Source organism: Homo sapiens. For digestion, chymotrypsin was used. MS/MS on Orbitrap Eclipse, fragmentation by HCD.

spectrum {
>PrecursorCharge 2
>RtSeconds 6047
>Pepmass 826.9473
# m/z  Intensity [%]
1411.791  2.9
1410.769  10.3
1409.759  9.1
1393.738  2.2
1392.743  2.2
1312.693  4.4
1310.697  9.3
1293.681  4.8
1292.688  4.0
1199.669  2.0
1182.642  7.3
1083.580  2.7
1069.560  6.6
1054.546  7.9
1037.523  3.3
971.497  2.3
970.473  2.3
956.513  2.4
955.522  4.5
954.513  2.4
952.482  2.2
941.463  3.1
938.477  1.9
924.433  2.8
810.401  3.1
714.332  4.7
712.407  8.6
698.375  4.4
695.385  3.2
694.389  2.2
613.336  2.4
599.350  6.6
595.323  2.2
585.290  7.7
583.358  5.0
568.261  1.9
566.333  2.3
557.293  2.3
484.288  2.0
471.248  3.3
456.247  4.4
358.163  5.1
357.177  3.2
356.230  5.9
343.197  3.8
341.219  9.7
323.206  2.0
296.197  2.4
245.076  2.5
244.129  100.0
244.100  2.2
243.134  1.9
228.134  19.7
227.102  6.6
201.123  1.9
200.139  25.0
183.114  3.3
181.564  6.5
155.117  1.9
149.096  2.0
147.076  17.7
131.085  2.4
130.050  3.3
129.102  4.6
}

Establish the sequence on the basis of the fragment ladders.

The precursor has m/z 826.9473 and charge 2+, which gives a neutral mass of 1651.880 Da.

y series, reading in from the C-terminus, initial value water plus a proton (19.018):
y1 147.076: +128.058 = Q
y2 244.129: +97.053 = P
y3 343.197: +99.068 = V
y5 599.350: +256.153 = a gap (could be K + Q, in either order)
y? 955.522: +356.172 = a gap that this step does not resolve
y? 1312.693: +357.171 = a gap that this step does not resolve
Last y ion to MH+: 340.19 = a gap that this step does not resolve

For the b series, read from the N-terminus and start from a proton (1.007):
b2 228.134: +227.127 = a gap (could be A + R, or L/I + N, or Q + V, in either order)
b3 341.219: +113.085 = L/I
b4 456.247: +115.028 = D
b5 585.290: +129.043 = E
b6 698.375: +113.085 = L/I
b8 941.463: +243.088 = a gap (could be D + Q, or E + N, or G + W, in either order)
b9 1054.546: +113.083 = L/I
b10 1182.642: +128.096 = K
b11 1310.697: +128.055 = Q
b12 1409.759: +99.062 = V
From the final b ion to the full peptide (MH+, water subtracted): 225.12 = a gap (could be P + Q, in either order)

Partial sequence: [227.127]LDEL[243.088]LKQVPQ. Read L as L or I.

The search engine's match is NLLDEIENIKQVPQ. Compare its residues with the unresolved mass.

The gap of 227.127 is NL, calculated 227.127.
The gap of 243.088 is EN, calculated 243.086.
Calculated mass 1651.878 Da; observed 1651.880 Da.

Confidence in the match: 99%
Peaks accounted for: 147.076 (y1 +Q), 244.129 (y2 +P), 343.197 (y3 +V), 599.350 (y5 +KQ), 955.522 (y8 +ENI), 1312.693 (y11 +DEI), 228.134 (b2 +NL), 341.219 (b3 +L), 456.247 (b4 +D), 585.290 (b5 +E), 698.375 (b6 +I), 941.463 (b8 +EN), 1054.546 (b9 +I), 1182.642 (b10 +K), 1310.697 (b11 +Q), 1409.759 (b12 +V), 130.050 (y1-NH3), 227.102 (y2-NH3), 323.206 (b3-H2O), 568.261 (b5-NH3), 810.401 (b7-NH3), 924.433 (b8-NH3), 1037.523 (b9-NH3), 1292.688 (b11-H2O), 1293.681 (b11-NH3), 1392.743 (b12-NH3), 200.139 (a2), 557.293 (a5), 243.134 (int EI), 245.076 (int DE), 356.230 (int NIK), 357.177 (int IEN), 358.163 (int LDE), 471.248 (int LLDE), 484.288 (int NIKQ), 1393.738 (b12-NH3+i), 1410.769 (b12+i)